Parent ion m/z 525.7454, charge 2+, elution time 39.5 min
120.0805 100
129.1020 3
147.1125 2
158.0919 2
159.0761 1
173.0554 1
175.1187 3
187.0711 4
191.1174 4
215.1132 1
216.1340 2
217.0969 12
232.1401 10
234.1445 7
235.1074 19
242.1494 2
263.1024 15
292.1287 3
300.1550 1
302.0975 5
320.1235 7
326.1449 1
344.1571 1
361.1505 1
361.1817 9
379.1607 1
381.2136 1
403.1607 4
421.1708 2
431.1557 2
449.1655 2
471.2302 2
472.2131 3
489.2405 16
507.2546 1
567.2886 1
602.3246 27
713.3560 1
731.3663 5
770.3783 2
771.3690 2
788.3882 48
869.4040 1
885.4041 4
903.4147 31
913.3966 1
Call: FDGELQEGR, confident
PTMs: none; Chemical formula: C44H67N13O17; Bond coverage: 8 of 8; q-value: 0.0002; Protein's organism: Glycine max; Measured neutral mass: 1049.476 Da
Identified fragments: 175.1187 is y1, 232.1401 is y2, 361.1817 is y3, 489.2405 is y4, 602.3246 is y5, 731.3663 is y6, 788.3882 is y7, 903.4147 is y8, 263.1024 is b2, 320.1235 is b3, 449.1655 is b4, 158.0919 is y1-NH3, 215.1132 is y2-NH3, 344.1571 is y3-NH3, 471.2302 is y4-H2O, 472.2131 is y4-NH3, 713.3560 is y6-H2O, 770.3783 is y7-H2O, 771.3690 is y7-NH3, 885.4041 is y8-H2O, 431.1557 is b4-H2O, 235.1074 is a2, 292.1287 is a3, 421.1708 is a4, 159.0761 is int GE-CO, 173.0554 is int DG, 187.0711 is int GE, 242.1494 is int LQ, 300.1550 is int GEL, 302.0975 is int DGE, 120.0805 is immonium F

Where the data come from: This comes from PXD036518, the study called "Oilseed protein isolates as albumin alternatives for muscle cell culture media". The sample: organism: Glycine max; material: soybean protein isolate; extract: alkaline extraction, acid precipitation, soluble at pH 7.2, ultrafiltration 3 kDa. The protease here was trypsin. Fragmentation was carried out by HCD, with Orbitrap Exploris 480 as the instrument.